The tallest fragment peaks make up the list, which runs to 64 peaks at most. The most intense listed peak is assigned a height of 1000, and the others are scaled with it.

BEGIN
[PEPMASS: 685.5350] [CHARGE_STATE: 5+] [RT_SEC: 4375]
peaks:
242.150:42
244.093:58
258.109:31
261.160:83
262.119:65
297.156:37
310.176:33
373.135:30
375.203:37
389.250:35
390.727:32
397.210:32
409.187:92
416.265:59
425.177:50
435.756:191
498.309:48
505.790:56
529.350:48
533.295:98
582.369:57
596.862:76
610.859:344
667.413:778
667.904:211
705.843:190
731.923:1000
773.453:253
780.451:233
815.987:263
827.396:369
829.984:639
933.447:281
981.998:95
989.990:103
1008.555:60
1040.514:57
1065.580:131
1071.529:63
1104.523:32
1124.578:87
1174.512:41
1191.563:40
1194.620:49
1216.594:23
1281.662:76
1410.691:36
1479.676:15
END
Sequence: KGEREEMQDAHVILNDITQECNPPSSLITR
Match confidence: 90%
Runners-up: -
Modifications: none | Formula: C142H235N43O51S2 | Mass error: -5.0 ppm | Bond coverage: 8 of 29 | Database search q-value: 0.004 | Order taken from the database: K1-A10, H11-D16, E20-N22, P24-L27, I28-R30
Peak identities: 389.25 y3, 773.45 y7, 435.76 y8²⁺, 1216.59 y11, 1174.51 b10, 933.45 b16²⁺, 989.99 b17²⁺, 1040.51 b18²⁺, 1104.52 b19²⁺, 297.16 b3-H2O
Probable co-eluting peptide: IRLDQDRLPIIEPVINEESEGIDHNIQIR, 5+, precursor 685.77. Ions: 529.35 y4, 780.45 y6, 1008.56 y8, 1065.58 y9, 1194.62 y10, 1281.66 y11, 1410.69 y12

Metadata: The biological source of the sample is Mus musculus. Sample conditions: material: nuclear extract; extract: GFP-trap immunoprecipitate. Protein cleavage by trypsin. Instrument: Q Exactive HF-X (fragmentation by HCD).